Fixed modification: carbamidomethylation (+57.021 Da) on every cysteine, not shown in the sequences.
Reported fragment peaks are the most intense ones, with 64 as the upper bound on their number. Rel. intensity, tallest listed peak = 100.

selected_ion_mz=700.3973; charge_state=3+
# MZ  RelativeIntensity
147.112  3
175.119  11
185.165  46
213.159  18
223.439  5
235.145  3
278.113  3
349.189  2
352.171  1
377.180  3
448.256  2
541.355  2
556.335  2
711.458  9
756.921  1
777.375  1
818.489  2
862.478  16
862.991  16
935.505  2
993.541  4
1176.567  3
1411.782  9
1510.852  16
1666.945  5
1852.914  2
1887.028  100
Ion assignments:
175.119,y1 +R
541.355,y4 +PLR
711.458,y6 +VA
556.335,y10 2+
1411.782,y12 +YH
1510.852,y13 +V
1666.945,y15 +GV
862.478,y16 2+ +G
1887.028,y17 +Y
993.541,y18 2+ +V
213.159,b2 +IV
935.505,y17-NH3 2+
185.165,a2
278.113,int(YGG)
377.180,int(VYGG)
Candidate: IVYGGVVYHVSVDVAPLRR - confident
Mods: none; Theoretical neutral mass: 2098.1687 Da; Precursor error: +0.6 ppm; Share of listed intensity explained: 86%; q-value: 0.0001; Source protein: Small ribosomal subunit protein uS7 (rps7, A0A060HG35); Species: Nitrososphaera viennensis; Precursor neutral mass: 2098.170 Da; Order not shown by the fragments: G5-V6, Y8-H9, V10-D13, V14-A15, P16-R18

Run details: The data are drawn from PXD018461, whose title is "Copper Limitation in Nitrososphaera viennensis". Sample species: Nitrososphaera viennensis EN76. Conditions of this sample: strain: EN76; material: cells; treatment: copper limitation (TETA chelator); time: 13 days; extract: TRIzol protein extract. The peptides come from proteins digested with trypsin. The instrument was Q Exactive Plus. Multiply charged fragments may be listed at their singly charged m/z, since the data were charge-deconvoluted.